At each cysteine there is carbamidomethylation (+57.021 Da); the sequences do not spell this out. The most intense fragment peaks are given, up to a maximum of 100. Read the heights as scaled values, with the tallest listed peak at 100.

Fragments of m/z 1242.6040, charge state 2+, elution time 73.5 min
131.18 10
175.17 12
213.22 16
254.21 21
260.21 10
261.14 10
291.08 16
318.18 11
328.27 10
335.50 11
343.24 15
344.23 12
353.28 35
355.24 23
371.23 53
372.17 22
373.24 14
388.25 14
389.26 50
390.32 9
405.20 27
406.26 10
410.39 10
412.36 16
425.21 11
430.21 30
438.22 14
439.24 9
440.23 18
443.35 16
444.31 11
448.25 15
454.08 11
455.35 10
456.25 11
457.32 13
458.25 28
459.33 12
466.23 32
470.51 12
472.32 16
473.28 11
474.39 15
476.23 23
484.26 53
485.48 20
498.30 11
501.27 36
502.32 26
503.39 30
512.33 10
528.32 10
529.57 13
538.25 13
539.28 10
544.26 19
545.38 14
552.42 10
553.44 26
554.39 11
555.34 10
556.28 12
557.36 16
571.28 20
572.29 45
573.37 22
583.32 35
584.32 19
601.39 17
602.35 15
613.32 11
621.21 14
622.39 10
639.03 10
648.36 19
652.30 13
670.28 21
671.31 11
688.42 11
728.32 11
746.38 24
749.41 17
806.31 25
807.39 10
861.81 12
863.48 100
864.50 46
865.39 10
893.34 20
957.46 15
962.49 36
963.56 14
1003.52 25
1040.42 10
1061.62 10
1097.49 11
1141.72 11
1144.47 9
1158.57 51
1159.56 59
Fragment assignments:
a(3) 260.21
y(3) 291.08
b(4)-H2O 371.23
b(4) 389.26
b(4) 13C 390.32
y(4) 405.20
y(4) 13C 406.26
b(5)-H2O 484.26
b(5) 502.32
b(6)-H2O 583.32
b(6) 601.39
y(6) 648.36
b(7)-H2O 670.28
b(7)-H2O 13C 671.31
b(7) 688.42
y(7) 749.41
y(8) 806.31
y(8) 13C 807.39
y(9) 863.48
y(9) 13C 864.50
y(10) 962.49
y(10) 13C 963.56
y(11) 1061.62
y(12) 1158.57
Putative peptide: ETGTLVSPYGASYPVVGGTGWNSGK
Match confidence: secure
Other candidates: nothing close
Chemical formula: C111H166N28O37; Calculated mass: 2483.1969 Da; Precursor mass error: -1.4 ppm; Cleavages seen: 13 of 24; Neutral mass: 2483.193 Da

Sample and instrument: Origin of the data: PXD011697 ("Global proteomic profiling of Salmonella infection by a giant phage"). Sample details: organism: Salmonella enterica serovar Typhimurium; material: cells; medium: M9CA medium with glucose. The digest was prepared with trypsin. Instrument for these spectra: Orbitrap Fusion Lumos. Expect fragment mass errors of up to 0.5 m/z.